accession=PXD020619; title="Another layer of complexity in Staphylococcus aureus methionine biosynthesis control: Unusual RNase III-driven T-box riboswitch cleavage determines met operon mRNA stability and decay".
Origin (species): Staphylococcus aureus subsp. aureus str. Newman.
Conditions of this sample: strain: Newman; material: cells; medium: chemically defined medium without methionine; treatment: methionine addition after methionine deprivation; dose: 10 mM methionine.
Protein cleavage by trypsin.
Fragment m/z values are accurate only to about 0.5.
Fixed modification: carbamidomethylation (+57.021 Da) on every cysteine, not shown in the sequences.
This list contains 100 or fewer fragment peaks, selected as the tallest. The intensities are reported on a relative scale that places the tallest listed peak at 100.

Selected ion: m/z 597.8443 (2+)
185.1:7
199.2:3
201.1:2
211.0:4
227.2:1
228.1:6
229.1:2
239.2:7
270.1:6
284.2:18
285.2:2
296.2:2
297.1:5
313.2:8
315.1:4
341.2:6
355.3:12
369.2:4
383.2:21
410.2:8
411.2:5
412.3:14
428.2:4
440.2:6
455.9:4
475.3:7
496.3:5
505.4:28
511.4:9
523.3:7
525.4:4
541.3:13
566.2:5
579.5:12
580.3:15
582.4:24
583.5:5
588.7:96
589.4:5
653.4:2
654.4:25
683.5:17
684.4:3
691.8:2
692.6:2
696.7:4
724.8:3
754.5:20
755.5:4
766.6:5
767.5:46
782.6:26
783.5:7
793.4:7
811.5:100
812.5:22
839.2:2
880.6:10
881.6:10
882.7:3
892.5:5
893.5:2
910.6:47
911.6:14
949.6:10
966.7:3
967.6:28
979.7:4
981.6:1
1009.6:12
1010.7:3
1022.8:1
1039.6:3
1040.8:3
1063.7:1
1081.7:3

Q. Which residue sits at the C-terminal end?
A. K, that is, lysine.

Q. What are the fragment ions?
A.
228.1  b2
270.1  y2
297.1  b3-H2O
315.1  b3
341.2  y3
410.2  b4-H2O
412.3  y4
428.2  b4
541.3  y5 or b5
588.7  p-H2O²⁺
654.4  y6
766.6  b7-NH3
767.5  y7
783.5  b7
880.6  y8
949.6  y9-H2O
967.6  y9
1063.7  y10-H2O
1081.7  y10

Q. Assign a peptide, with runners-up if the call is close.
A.
* LNSIIIEAADK(+8.01) (confidence 0.99)